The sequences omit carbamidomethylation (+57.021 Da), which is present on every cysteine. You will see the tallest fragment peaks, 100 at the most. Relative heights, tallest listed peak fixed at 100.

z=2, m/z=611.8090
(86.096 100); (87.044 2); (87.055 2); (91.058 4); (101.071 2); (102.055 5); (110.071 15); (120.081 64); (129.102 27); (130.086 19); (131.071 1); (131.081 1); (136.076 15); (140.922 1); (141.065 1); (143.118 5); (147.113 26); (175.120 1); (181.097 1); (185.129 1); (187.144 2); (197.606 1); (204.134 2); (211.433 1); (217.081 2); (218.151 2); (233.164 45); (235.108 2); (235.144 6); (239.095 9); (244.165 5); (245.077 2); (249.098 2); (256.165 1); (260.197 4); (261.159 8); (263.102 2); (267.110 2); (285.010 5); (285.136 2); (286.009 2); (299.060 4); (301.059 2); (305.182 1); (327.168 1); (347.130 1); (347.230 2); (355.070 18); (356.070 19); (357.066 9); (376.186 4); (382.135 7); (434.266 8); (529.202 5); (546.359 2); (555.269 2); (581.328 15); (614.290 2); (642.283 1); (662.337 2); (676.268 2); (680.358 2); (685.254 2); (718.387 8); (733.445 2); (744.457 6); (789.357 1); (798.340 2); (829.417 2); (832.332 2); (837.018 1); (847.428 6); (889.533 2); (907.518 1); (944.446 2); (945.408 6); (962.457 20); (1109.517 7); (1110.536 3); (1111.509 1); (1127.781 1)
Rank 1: LFDEHFSSLK [high]
Mods: none
Molecular formula: C57H83N13O17
Calculated monoisotopic mass: 1221.6030 Da
Error: +0.4 ppm
Intensity explained: 72%
Bonds covered: 9 of 9
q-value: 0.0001
Residues whose order the peaks leave open: none
Interpreted peaks: 147.11 [y1], 260.20 [y2], 347.23 [y3], 434.27 [y4], 581.33 [y5], 718.39 [y6], 847.43 [y7], 962.46 [y8], 1109.52 [y9], 555.27 [y9++], 261.16 [b2], 376.19 [b3], 642.28 [b5], 789.36 [b6], 129.10 [y1-H2O], 130.09 [y1-NH3], 829.42 [y7-H2O], 944.45 [y8-H2O], 945.41 [b8-H2O], 233.16 [a2], 614.29 [a5], 217.08 [internal DE-CO], 235.11 [internal FS], 245.08 [internal DE], 249.10 [internal EH-H2O], 263.10 [internal FD], 267.11 [internal EH], 285.14 [internal HF], 382.14 [internal DEH], 529.20 [internal FDEH], 86.10 [Imm-L/I], 102.06 [Imm-E], 110.07 [Imm-H], 120.08 [Imm-F]

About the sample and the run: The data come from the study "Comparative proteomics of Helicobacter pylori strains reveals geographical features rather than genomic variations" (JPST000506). Sample details: organism: Helicobacter pylori. Enzyme used for proteolysis: trypsin.